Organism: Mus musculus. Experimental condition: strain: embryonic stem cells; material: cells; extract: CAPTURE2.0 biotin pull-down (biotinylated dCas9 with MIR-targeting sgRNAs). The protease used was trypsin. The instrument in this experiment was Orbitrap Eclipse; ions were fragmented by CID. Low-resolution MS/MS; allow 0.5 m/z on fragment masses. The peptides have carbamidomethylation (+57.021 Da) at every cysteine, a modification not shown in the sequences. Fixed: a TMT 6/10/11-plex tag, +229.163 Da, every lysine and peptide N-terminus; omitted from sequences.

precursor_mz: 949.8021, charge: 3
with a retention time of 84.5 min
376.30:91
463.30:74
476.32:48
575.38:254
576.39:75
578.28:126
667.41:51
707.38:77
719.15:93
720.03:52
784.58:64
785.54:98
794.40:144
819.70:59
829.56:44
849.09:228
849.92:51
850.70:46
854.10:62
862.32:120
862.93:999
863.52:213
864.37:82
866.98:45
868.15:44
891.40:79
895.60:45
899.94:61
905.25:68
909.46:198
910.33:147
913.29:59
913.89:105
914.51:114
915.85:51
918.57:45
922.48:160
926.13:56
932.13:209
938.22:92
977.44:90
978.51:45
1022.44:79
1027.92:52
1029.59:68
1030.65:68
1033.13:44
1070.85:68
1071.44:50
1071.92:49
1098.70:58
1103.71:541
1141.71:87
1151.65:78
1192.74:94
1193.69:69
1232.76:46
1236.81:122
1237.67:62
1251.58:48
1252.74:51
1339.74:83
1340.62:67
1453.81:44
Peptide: VFVPIEDYFNNEELDSEDSK
Confidence in the match: 99%
Modified residues: only the fixed ones | Molecular formula: C122[13C]8H193N25[15N]2O44 | Intensity explained: 38% | Backbone bonds with an ion: 17 of 19 | Precursor neutral mass: 2846.384 Da | Order taken from the database: V1-F2, P4-I5
Matched peaks: 376.30 (y1); 463.30 (y2); 476.32 (b2); 575.38 (b3); 578.28 (y3); 707.38 (y4); 784.58 (b11++); 785.54 (b5); 794.40 (y5); 849.09 (b12++); 891.40 (y6-H2O); 909.46 (y6); 910.33 (y6 M+1); 913.89 (b13++); 914.51 (b6); 1022.44 (y7); 1029.59 (b7); 1151.65 (y8); 1192.74 (b8); 1193.69 (b8 M+1); 1236.81 (b19++); 1339.74 (b9); 1340.62 (b9 M+1); 1453.81 (b10)